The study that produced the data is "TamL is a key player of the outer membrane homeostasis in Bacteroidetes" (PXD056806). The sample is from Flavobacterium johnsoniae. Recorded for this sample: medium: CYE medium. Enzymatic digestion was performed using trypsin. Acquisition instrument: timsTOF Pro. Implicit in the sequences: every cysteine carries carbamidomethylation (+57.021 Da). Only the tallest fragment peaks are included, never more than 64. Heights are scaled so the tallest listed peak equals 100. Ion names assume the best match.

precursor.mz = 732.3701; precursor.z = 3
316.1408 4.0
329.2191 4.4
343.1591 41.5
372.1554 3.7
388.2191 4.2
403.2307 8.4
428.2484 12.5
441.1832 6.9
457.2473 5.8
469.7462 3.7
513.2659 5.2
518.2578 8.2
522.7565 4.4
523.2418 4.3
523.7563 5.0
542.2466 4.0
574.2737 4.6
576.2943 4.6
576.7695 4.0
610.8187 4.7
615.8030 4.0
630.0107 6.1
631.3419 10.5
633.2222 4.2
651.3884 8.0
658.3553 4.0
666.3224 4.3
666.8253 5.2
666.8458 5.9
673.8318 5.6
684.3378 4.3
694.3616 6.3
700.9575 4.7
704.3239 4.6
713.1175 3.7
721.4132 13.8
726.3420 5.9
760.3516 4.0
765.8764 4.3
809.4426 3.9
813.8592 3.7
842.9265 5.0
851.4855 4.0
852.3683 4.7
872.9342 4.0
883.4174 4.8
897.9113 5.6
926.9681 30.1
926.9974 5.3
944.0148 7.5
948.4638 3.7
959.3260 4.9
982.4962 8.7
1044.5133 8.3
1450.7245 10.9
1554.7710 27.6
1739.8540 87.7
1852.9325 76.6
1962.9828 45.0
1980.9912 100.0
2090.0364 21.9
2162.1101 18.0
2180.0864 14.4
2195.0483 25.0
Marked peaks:
| m/z | ion |
|---|---|
| 403.2307 | y3 +IDR |
| 518.2578 | y4 +D |
| 631.3419 | y5 +I |
| 1044.5133 | y9 |
| 522.7565 | y9++ |
| 1554.7710 | y13 |
| 1739.8540 | y15 +GQ |
| 1852.9325 | y16 +I |
| 926.9681 | y16++ |
| 1980.9912 | y17 +Q |
| 343.1591 | b3 +DVQ |
| 513.2659 | b5 +IG |
| 576.2943 | b10++ |
| 1450.7245 | b13 +PAM |
| 1962.9828 | y17-H2O |
| 982.4962 | y17-NH3++ |
Best hit: DVQIGQPIHYPAMNIDIDR, probability 0.99
Elemental formula: C96H151N27O30S
Calculated monoisotopic mass: 2194.0841 Da